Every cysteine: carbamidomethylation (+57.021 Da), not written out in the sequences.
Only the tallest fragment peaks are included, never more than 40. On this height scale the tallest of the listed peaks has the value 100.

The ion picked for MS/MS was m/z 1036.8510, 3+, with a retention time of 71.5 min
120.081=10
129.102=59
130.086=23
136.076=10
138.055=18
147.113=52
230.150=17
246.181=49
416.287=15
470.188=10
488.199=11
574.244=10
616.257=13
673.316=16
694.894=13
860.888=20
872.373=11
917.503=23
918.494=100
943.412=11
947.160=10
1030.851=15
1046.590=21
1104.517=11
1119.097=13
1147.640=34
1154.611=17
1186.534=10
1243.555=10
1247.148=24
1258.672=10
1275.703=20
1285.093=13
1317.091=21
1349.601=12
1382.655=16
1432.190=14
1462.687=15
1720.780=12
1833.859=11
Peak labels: 918.49 y8, 129.10 a2, 147.11 y1, 246.18 y2, 1147.64 y10, 1247.15 y22^2, 130.09 y1-NH3, 1046.59 y9, 860.89 b16^2, 1275.70 y11, 230.15 int(TK), 1154.61 y20^2, 673.32 int(PEFQ[+0.9840]AV), 1382.66 b25^2, 1030.85 prec-H2O^3, 416.29 y4, 1462.69 b14, 1432.19 b26^2, 616.26 b6, 694.89 y12^2, 1119.10 y19^2, 1720.78 b16, 1349.60 b13, 943.41 b10, 872.37 b9, 1833.86 b17, 488.20 b5, 1186.53 b12, 120.08 immonium F, 470.19 b5-H2O, 136.08 immonium Y, 1258.67 y11-NH3
Ranking: {"VGDSEQGQAAKDYIEELQTKPEFQ[+0.9840]AVVK": 0.95}
Modified residues: deamidation on Q24; Chemical formula: C136H214N34O49; Monoisotopic mass: 3107.5299 Da; Error: +0.4 ppm; Explained intensity: 85%; Protein match: Apolipoprotein A-II (apoa2, A0A8P4KSP4); Residues: 62-89; Taxon: Dicentrarchus labrax

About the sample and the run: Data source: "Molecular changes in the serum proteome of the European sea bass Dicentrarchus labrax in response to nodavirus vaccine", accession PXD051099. Sample origin: Dicentrarchus labrax. Recorded for this sample: material: blood serum. Protease: trypsin. Instrument = Orbitrap Exploris 480.